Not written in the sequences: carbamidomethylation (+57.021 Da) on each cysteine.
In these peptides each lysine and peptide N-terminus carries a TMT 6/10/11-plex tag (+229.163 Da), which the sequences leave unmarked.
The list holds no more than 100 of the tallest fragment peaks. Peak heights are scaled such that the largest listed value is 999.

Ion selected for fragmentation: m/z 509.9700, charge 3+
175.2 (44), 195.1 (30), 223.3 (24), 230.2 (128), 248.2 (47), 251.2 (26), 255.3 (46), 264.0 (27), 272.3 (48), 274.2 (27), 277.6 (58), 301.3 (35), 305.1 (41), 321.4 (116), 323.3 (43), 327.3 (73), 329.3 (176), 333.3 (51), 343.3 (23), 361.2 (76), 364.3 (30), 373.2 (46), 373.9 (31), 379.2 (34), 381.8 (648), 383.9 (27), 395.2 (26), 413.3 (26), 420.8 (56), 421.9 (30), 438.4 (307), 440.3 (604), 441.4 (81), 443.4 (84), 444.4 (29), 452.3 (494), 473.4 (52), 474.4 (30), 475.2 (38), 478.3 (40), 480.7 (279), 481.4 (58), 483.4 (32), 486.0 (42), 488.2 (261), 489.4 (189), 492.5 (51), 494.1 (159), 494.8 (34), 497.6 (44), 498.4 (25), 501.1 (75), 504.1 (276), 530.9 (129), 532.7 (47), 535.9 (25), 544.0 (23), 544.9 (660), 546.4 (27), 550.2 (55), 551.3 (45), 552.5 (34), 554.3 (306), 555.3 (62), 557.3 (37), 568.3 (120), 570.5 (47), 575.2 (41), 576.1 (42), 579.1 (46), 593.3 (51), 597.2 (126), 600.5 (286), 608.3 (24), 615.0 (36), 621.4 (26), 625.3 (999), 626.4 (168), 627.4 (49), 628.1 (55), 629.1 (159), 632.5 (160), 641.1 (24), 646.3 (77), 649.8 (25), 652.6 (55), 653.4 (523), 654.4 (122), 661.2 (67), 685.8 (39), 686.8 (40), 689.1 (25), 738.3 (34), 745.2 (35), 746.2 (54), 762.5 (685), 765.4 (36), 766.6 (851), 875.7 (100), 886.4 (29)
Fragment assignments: 175.2 (y1), 272.3 (y2), 343.3 (y3), 440.3 (y4), 568.3 (y5), 625.3 (y6), 762.5 (y7), 381.8 (y7++), 875.7 (y8), 438.4 (y8++), 488.2 (y9++), 600.5 (y11++), 329.3 (b1), 554.3 (b3), 653.4 (b4), 766.6 (b5), 452.3 (b6++), 480.7 (b7++), 544.9 (b8++), 629.1 (b10++), 443.4 (b6-H2O++), 504.1 (precursor-H2O+++), 441.4 (y4 iso1), 555.3 (b3 iso1), 626.4 (y6 iso1), 654.4 (b4 iso1)
Assignment: VPQVLHGQPAPR
Reliability: 0.99
Modifications: only the fixed ones
Elemental formula: C66[13C]4H115N20[15N]O17
Error: -0.2 ppm
Explained intensity: 69%
Cleavages seen: 10 of 11
Protein: non-specific serine/threonine protein kinase (PAPYR_9415, A0ABQ8U8H0)
Protein's organism: Paratrimastix pyriformis
Measured neutral mass: 1526.888 Da

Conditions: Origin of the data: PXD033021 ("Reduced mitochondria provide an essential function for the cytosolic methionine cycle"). Biological source: Paratrimastix pyriformis. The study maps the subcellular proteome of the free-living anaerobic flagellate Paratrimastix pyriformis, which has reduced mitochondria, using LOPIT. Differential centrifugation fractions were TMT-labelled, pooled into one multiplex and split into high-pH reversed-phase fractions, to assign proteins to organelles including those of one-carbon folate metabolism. Recorded for this sample: material: cells; tmt channels: differential centrifugation subcellular fractions (LOPIT). Proteolysis was carried out with trypsin. The instrument in this experiment was Orbitrap Fusion; ions were fragmented by CID. Low-resolution MS/MS; allow 0.5 m/z on fragment masses.